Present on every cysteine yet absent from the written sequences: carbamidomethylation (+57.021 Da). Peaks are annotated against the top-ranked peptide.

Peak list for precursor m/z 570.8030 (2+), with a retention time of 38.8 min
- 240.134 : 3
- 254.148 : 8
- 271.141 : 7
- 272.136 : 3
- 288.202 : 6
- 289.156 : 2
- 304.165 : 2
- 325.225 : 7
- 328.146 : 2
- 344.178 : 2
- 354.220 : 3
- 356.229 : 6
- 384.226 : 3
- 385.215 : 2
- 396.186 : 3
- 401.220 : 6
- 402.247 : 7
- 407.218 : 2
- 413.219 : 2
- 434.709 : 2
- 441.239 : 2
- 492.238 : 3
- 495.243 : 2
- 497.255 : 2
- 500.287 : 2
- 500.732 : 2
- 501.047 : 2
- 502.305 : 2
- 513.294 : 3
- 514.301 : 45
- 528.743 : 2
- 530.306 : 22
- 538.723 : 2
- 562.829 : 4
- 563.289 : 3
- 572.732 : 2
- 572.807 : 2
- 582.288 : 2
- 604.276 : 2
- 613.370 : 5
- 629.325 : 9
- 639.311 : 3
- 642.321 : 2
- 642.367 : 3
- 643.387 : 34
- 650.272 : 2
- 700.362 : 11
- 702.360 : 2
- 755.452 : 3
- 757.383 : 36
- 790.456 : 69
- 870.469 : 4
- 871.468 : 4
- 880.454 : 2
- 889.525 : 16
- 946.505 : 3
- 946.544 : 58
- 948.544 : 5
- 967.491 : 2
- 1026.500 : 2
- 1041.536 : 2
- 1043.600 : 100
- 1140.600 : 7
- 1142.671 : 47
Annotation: 271.141 -> b3; 288.202 -> y2; 356.229 -> a4; 384.226 -> b4; 441.239 -> b5; 514.301 -> y4; 629.325 -> y5; 700.362 -> y6; 757.383 -> y7; 870.469 -> y8; 871.468 -> y8 iso1; 967.491 -> y9-NH3; 1041.536 -> y10; 1140.600 -> parent
Top hit: VGNLGADPEIR
Match probability: 0.99
Other possibilities: none found
Calculated mass: 1139.5935 Da; Share of listed intensity explained: 24%; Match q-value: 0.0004; Precursor neutral mass: 1139.591 Da; Peptide ends: one end was not made by the enzyme; Residues the ladder does not order: G2-N3, P8-E9, I10-R11

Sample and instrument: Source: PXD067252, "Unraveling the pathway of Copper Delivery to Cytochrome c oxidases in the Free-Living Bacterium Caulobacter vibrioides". This sample is of Caulobacter vibrioides NA1000 origin. Sample conditions: strain: NA1000; material: whole cells. The proteins had been digested by trypsin. Note that the instrument was timsTOF Pro.